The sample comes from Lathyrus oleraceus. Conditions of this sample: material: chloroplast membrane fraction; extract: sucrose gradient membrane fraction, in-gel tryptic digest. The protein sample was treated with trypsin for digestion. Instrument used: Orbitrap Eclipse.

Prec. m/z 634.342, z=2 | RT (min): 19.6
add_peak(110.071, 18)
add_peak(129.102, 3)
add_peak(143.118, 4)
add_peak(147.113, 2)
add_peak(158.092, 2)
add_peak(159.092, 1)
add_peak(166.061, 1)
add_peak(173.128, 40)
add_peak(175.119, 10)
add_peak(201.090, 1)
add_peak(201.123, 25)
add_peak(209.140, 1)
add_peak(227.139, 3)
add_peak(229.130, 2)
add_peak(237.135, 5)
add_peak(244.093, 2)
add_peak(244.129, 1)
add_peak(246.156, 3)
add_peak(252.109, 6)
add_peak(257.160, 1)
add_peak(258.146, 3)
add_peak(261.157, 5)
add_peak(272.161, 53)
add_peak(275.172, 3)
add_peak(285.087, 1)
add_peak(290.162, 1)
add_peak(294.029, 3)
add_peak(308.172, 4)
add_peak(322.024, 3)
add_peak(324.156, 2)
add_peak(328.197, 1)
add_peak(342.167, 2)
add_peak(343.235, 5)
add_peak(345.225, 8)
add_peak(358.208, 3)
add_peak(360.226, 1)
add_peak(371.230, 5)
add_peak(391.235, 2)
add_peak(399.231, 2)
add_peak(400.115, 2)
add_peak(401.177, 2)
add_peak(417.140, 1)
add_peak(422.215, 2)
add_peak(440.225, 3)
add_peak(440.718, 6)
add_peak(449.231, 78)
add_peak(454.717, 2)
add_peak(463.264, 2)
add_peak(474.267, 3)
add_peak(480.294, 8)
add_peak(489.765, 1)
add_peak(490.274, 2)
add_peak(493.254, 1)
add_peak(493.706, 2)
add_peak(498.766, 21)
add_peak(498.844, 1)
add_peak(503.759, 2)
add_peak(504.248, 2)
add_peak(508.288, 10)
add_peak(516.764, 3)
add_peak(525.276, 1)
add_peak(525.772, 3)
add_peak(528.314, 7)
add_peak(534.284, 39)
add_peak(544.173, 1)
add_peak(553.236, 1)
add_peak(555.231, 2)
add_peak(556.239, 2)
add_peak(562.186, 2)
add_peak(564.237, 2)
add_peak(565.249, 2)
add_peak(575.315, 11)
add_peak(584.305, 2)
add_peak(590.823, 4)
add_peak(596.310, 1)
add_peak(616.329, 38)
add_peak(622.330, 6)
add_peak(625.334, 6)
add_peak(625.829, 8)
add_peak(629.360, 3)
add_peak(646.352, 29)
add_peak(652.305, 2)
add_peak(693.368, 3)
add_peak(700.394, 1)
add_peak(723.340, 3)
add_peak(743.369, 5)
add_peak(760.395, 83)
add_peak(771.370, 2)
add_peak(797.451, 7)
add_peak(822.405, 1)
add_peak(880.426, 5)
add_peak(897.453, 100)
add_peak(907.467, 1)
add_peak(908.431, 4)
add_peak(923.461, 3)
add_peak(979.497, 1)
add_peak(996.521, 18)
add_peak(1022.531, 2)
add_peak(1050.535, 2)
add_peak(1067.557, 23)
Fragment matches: y1 = 175.119 | y2 = 246.156 | y3 = 345.225 | y4 = 474.267 | y5 = 575.315 | y6 = 646.352 | y7 = 760.395 | y8 = 897.453 | y8++ = 449.231 | y9 = 996.521 | y9++ = 498.766 | y10 = 1067.557 | y10++ = 534.284 | y11++ = 590.823 | b2 = 201.123 | b3 = 272.161 | b4 = 371.230 | b5 = 508.288 | b6 = 622.330 | b7 = 693.368 | b9 = 923.461 | b10 = 1022.531 | y1-NH3 = 158.092 | y2-NH3 = 229.130 | y3-NH3 = 328.197 | y7-NH3 = 743.369 | y8-NH3 = 880.426 | y8-H2O++ = 440.225 | y8-NH3++ = 440.718 | y9-NH3 = 979.497 | y9-H2O++ = 489.765 | y10-NH3 = 1050.535 | y10-H2O++ = 525.276 | y10-NH3++ = 525.772 | b5-H2O = 490.274 | a2 = 173.128 | a4 = 343.235 | a5 = 480.294 | precursor-H2O++ = 625.334 | precursor-NH3++ = 625.829 | VH-CO internal = 209.140 | VH internal = 237.135 | HN internal = 252.109 | AVH internal = 308.172 | AVHN internal = 422.215 | imm. H = 110.071
Sequences that fit: {"SIAVHNATEVAR": "almost certain, 99%"}
Calculated monoisotopic mass: 1266.6680 Da | Matched intensity: 81% | Cleavages seen: 11 of 11 | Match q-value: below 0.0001 | Measured neutral mass: 1266.669 Da | Stretches of unproven order: none